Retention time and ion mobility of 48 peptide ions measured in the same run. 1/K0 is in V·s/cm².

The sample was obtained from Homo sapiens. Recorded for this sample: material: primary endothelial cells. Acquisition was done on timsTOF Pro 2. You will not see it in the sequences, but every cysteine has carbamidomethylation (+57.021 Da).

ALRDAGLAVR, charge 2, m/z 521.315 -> 1/K0 0.856, RT 14.1 min
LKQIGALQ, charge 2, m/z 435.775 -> 1/K0 0.759, RT 16.9 min
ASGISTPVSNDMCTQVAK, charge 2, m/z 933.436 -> 1/K0 1.102, RT 24.4 min
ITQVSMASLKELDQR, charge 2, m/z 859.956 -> 1/K0 1.148, RT 33.2 min
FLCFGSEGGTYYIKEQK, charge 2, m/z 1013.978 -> 1/K0 1.247, RT 36.4 min
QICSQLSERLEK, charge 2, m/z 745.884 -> 1/K0 1.022, RT 18.2 min
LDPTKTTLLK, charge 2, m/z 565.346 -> 1/K0 0.895, RT 21.4 min
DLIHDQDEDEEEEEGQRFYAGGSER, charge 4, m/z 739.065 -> 1/K0 0.946, RT 24.2 min
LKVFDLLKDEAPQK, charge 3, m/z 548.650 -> 1/K0 0.835, RT 39.8 min
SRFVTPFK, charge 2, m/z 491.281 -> 1/K0 0.808, RT 19.9 min
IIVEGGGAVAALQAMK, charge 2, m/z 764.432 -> 1/K0 1.136, RT 43.7 min
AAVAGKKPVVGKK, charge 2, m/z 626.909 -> 1/K0 0.951, RT 5.7 min
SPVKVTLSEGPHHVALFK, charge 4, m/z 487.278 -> 1/K0 0.788, RT 27.2 min
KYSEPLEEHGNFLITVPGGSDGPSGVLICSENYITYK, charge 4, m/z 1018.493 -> 1/K0 1.078, RT 54.7 min
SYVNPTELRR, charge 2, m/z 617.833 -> 1/K0 0.932, RT 15.3 min
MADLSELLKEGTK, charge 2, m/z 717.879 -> 1/K0 1.036, RT 40.7 min
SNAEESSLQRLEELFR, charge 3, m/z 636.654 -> 1/K0 0.808, RT 54.8 min
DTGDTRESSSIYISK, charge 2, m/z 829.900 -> 1/K0 1.059, RT 13.8 min
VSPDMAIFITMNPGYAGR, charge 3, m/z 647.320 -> 1/K0 0.917, RT 56.3 min
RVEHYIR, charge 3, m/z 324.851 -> 1/K0 0.672, RT 6.7 min
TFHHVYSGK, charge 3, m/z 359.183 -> 1/K0 0.697, RT 6.5 min
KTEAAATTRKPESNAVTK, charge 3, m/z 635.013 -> 1/K0 0.880, RT 6.1 min
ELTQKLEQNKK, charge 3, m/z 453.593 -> 1/K0 0.739, RT 7.6 min
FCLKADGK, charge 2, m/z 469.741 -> 1/K0 0.810, RT 11.5 min
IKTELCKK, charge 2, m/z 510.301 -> 1/K0 0.842, RT 6.6 min
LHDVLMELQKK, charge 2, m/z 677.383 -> 1/K0 0.998, RT 23.2 min
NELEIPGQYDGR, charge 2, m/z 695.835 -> 1/K0 0.955, RT 25.8 min
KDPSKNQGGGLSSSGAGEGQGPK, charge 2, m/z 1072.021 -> 1/K0 1.131, RT 6.9 min
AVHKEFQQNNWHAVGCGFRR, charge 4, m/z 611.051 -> 1/K0 0.836, RT 15.7 min
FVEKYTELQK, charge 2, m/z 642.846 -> 1/K0 0.939, RT 16.2 min
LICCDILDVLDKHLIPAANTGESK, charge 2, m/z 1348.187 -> 1/K0 1.342, RT 58.4 min
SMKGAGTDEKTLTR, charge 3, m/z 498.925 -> 1/K0 0.820, RT 7.5 min
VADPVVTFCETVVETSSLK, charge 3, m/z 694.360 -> 1/K0 0.902, RT 56.7 min
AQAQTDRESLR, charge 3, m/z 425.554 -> 1/K0 0.723, RT 6.7 min
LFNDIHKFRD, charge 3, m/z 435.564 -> 1/K0 0.724, RT 19.5 min
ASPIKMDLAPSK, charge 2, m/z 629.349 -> 1/K0 0.926, RT 22.0 min
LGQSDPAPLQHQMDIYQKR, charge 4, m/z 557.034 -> 1/K0 0.823, RT 23.4 min
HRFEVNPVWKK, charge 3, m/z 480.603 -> 1/K0 0.751, RT 16.7 min
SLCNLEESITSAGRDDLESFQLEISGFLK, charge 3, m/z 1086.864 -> 1/K0 1.069, RT 63.0 min
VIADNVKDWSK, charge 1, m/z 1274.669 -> 1/K0 1.532, RT 18.0 min
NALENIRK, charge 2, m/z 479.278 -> 1/K0 0.786, RT 9.9 min
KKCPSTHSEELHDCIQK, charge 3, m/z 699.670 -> 1/K0 0.871, RT 7.1 min
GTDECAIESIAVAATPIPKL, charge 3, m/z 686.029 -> 1/K0 0.959, RT 57.3 min
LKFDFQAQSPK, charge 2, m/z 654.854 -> 1/K0 0.970, RT 25.5 min
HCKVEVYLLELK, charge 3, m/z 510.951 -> 1/K0 0.795, RT 35.9 min
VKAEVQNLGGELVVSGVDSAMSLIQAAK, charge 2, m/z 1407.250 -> 1/K0 1.419, RT 62.2 min
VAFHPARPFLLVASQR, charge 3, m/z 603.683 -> 1/K0 0.819, RT 36.8 min
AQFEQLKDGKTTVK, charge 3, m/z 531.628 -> 1/K0 0.802, RT 11.7 min